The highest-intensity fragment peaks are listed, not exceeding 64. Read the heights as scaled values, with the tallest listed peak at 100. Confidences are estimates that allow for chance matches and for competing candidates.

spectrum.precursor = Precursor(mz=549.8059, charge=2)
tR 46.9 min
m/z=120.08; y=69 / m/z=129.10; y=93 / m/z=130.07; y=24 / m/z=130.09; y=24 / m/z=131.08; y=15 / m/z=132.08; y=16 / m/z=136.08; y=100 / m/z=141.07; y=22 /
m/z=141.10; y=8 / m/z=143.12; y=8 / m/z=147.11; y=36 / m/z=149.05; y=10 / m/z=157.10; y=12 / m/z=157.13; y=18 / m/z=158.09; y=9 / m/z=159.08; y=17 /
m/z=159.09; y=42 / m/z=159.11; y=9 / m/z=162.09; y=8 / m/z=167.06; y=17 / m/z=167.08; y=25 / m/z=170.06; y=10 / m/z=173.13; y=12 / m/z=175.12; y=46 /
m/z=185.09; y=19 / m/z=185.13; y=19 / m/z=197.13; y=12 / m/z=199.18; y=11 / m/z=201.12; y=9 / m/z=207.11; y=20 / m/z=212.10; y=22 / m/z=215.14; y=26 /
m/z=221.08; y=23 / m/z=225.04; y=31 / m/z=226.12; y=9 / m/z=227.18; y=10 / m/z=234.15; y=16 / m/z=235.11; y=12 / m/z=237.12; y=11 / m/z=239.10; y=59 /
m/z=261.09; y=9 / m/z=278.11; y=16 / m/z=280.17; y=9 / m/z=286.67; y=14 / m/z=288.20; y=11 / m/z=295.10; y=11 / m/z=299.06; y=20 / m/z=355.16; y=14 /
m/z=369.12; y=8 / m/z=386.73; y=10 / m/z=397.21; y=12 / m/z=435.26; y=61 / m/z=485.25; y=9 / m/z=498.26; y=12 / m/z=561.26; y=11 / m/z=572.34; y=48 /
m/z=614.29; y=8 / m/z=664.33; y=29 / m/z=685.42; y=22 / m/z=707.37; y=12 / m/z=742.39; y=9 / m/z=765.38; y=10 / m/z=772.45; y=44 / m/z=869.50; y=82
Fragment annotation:
869.50  y7
120.08  imm. F
435.26  y7²⁺
572.34  y4
175.12  y1
772.45  y6
141.07  b2-H2O
685.42  y5
212.10  b3-H2O
159.08  b2
131.08  a2
397.21  b8-H2O²⁺
288.20  y2
386.73  y6²⁺
485.25  int SLHF
158.09  y1-NH3
Candidate peptides:
1. ASAPSLHFIR, almost certain
Elemental formula: C50H79N15O13
Calculated mass: 1097.5982 Da
Mass error: -0.8 ppm
Intensity explained: 34%
Bonds covered: 7 of 9
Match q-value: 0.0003
Precursor neutral mass: 1097.597 Da
Residues whose order the peaks leave open: A1-S2, H7-F8

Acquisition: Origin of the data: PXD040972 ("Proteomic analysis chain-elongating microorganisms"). Experimental condition: organism: Clostridium kluyveri-dominated enrichment culture; material: cell pellet; medium: mineral medium. Digested with trypsin. The mass spectrometer used was Q Exactive, with HCD as the fragmentation method.